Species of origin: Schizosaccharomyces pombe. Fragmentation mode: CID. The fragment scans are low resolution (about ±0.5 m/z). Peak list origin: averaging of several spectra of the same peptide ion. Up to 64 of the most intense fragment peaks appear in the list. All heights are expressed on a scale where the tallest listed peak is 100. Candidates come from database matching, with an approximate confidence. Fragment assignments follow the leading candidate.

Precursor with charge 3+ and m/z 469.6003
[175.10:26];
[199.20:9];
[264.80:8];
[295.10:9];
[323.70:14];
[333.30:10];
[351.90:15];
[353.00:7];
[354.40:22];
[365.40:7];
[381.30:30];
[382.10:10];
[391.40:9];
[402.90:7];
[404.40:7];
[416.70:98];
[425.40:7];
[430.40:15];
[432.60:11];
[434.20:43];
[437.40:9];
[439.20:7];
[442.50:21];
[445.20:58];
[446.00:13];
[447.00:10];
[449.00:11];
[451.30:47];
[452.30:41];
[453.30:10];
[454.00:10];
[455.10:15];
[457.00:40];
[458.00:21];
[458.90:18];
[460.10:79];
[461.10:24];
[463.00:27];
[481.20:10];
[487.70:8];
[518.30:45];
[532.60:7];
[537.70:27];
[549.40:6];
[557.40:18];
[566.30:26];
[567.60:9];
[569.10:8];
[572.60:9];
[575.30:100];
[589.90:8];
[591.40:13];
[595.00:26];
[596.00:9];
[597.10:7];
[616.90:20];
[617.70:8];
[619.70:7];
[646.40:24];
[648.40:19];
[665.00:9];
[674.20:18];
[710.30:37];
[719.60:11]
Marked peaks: 175.10 [y1]; 323.70 [y7 2+]; 333.30 [y3]; 381.30 [b8 2+]; 416.70 [b9 2+]; 445.20 [b10 2+]; 518.30 [y5]; 549.40 [b6]; 557.40 [y12 2+ or b13-H2O 2+]; 566.30 [b13 2+]; 575.30 [y6]; 616.90 [b14 2+]; 646.40 [y7]; 648.40 [b7]
Proposed sequence: GHVAALVLAGGQGTR (confidence 0.99)
Mods: none
Calculated monoisotopic mass: 1405.7790 Da
Share of listed intensity explained: 38%
Bond coverage: 8 of 14